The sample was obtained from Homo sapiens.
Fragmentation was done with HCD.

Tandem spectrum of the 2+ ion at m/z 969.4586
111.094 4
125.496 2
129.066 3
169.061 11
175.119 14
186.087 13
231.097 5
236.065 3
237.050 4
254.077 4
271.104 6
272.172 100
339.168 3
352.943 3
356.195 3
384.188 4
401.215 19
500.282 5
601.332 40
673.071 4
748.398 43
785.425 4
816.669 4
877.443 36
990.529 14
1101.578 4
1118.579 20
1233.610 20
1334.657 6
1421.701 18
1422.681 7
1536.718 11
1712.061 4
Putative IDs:
  QC(cam)LDSTDQLEFTVEPR, 90%
Precursor error: +9.8 ppm; Matched intensity: 80%; Bond coverage: 13 of 15; From protein: Reticulon-2 (RTN2, O75298); Residues: 254-269; Species: Homo sapiens; Observed mass: 1936.903 Da; Residues the ladder does not order: Q1-L3
Explained peaks:
m/z 175.12: y1
m/z 272.17: y2
m/z 384.19: y3-NH3
m/z 401.22: y3
m/z 500.28: y4
m/z 601.33: y5
m/z 748.40: y6
m/z 877.44: y7
m/z 990.53: y8
m/z 1118.58: y9
m/z 1233.61: y10
m/z 1334.66: y11
m/z 1421.70: y12
m/z 1536.72: y13